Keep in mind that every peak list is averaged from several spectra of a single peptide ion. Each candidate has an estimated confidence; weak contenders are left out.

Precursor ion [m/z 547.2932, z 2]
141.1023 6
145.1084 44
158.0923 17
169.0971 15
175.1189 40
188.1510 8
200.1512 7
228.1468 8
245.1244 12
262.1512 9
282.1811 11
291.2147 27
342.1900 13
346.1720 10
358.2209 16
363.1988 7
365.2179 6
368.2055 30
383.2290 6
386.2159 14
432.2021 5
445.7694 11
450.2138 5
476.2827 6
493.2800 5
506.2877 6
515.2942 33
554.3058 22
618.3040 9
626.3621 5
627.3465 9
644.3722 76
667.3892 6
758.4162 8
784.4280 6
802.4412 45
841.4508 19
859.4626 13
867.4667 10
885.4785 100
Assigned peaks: 175.1189 [y1 +R]; 262.1512 [y2 +S]; 363.1988 [y3 +T]; 476.2827 [y4 +L]; 644.3722 [y6 +PA]; 802.4412 [y8 +GT]; 450.2138 [b3 +(+144.10)-M(+15.99)GT]; 618.3040 [b5 +PA]; 158.0923 [y1-NH3]; 245.1244 [y2-NH3]; 346.1720 [y3-NH3]; 626.3621 [y6-H2O]; 627.3465 [y6-NH3]; 784.4280 [y8-H2O]; 386.2159 [b3-CH4SO]; 432.2021 [b3-H2O]; 554.3058 [b5-CH4SO]; 667.3892 [b6-CH4SO]; 515.2942 [precursor-CH4SO++]; 282.1811 [int. PAL]; 383.2290 [int. TPAL]; 145.1084 [cleaved tag]
Best match: (+144.10)-M(+15.99)GTPALTSR 99%
Modifications: an iTRAQ 4-plex tag on the N-terminus and oxidation on M1
Formula: C42[13C]3H80N13[15N]O15S
Monoisotopic mass: 1092.5719 Da
Explained intensity: 56%
Bonds covered: 6 of 8

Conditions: The biological source of the sample is Arabidopsis thaliana. Ions fragmented via HCD.